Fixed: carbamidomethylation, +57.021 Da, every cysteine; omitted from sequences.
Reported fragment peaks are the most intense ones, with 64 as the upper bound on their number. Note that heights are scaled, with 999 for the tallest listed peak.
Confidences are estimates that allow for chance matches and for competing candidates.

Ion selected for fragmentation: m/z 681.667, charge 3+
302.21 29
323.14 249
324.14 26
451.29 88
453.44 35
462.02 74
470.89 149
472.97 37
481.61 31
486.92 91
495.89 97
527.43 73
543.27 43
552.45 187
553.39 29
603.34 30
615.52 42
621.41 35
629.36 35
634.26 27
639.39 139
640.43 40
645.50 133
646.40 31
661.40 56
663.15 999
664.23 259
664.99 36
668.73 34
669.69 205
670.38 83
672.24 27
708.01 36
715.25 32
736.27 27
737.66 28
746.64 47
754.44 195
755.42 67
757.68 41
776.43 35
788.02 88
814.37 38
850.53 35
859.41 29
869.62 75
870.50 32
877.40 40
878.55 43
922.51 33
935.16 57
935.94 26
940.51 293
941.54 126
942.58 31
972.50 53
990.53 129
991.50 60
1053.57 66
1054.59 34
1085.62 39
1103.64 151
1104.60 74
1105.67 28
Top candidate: AASWNVM(+15.99)TLIWDSTYLR (confidence 0.99)
Mods: oxidation on M7 | Calculated monoisotopic mass: 2041.9931 Da | Explained intensity: 48% | Bond coverage: 9 of 16 | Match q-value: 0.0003 | Protein: GH16 domain-containing protein (CHLRE_02g115950v5, A0A2K3E3A1) | Taxon: Chlamydomonas reinhardtii | Residues the ladder does not order: A1-V6, S13-T14, L16-R17
Labelled peaks: 451.29 y3 | 639.39 y5 | 754.44 y6 | 940.51 y7 | 470.89 y7^2+ | 1053.57 y8 | 527.43 y8^2+ | 708.01 y11^2+ | 629.36 b6 | 776.43 b7 | 877.40 b8 | 990.53 b9 | 495.89 b9^2+ | 1103.64 b10 | 645.50 b11^2+ | 878.55 b15^2+ | 621.41 y5-18 | 922.51 y7-18 | 859.41 b8-18 | 972.50 b9-18 | 486.92 b9-18^2+ | 1085.62 b10-18 | 788.02 b14-18^2+ | 552.45 y4 or b10^2+ | 640.43 y5 13C | 755.42 y6 13C | 941.54 y7 13C | 991.50 b9 13C | 1054.59 y8 13C | 1104.60 b10 13C

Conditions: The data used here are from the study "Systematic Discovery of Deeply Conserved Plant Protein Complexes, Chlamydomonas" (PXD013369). organism=Chlamydomonas reinhardtii. Sample conditions: run type: fraction series; strain: UTEX 2337 (cell wall-less); material: whole cells; extract: nuclear extract (CelLytic PN kit); method: size exclusion fractionation (BioSep-SEC-s4000), Orbitrap Fusion; fraction: 34. Enzyme used for proteolysis: trypsin. Fragments were measured at unit resolution, so match them within 0.5 m/z.